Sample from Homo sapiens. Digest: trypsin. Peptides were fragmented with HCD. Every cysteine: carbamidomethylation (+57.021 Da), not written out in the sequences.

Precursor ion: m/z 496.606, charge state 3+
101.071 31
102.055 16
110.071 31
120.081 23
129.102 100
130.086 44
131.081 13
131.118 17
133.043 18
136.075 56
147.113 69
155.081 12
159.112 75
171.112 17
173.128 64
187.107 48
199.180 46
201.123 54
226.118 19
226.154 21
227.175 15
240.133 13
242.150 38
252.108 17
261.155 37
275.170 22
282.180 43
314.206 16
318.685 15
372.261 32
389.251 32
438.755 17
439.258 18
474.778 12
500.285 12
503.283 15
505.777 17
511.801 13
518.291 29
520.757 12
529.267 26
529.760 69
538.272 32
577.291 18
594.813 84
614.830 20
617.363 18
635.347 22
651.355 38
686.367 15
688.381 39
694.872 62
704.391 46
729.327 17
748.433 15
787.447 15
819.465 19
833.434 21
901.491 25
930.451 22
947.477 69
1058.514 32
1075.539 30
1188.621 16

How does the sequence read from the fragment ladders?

Precursor m/z 496.606 at 3+ works out to 1486.796 Da neutral mass.

From a start of water plus a proton (19.018), the y ions read from the C-terminal end:
y1 147.113: +128.095 = K
y2 261.155: +114.042 = N
y3 389.251: +128.096 = K
y4 518.291: +129.040 = E
y5 617.363: +99.072 = V
y6 704.391: +87.028 = S
y7 833.434: +129.043 = E
y8 947.477: +114.043 = N
y9 1075.539: +128.062 = Q
y10 1188.621: +113.082 = L/I
Delta (MH+ - last y): 299.18 = possibly L/I + W (order not shown)

These steps get as far as [299.18 Da]LQNESVEKNK, leaving the gaps open. L stands for leucine or isoleucine, which have the same mass.

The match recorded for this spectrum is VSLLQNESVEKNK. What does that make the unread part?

VSL weighs 299.185, for the gap of 299.18.
The peptide's calculated mass is 1486.799 Da.

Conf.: confident, 99%
What each peak is: 129.102 y1-H2O, 594.813 y10++, 159.112 a2, 147.113 y1, 529.760 y9-NH3++, 947.477 y8, 173.128 int. SL-CO, 694.872 y12++, 201.123 int. SL, 187.107 b2, 704.391 y6, 199.180 int. LL-CO, 130.086 y1-NH3, 282.180 b3-H2O, 242.150 int. LQ, 651.355 y11++, 261.155 y2, 538.272 y9++, 389.251 y3, 1058.514 y9-NH3, 101.071 imm Q, 1075.539 y9, 518.291 y4, 529.267 y9-H2O++, 930.451 y8-NH3, 833.434 y7, 617.363 y5, 314.206 int. SLL, 1188.621 y10, 102.055 imm E, 227.175 int. LL, 131.081 y2++, 500.285 y4-H2O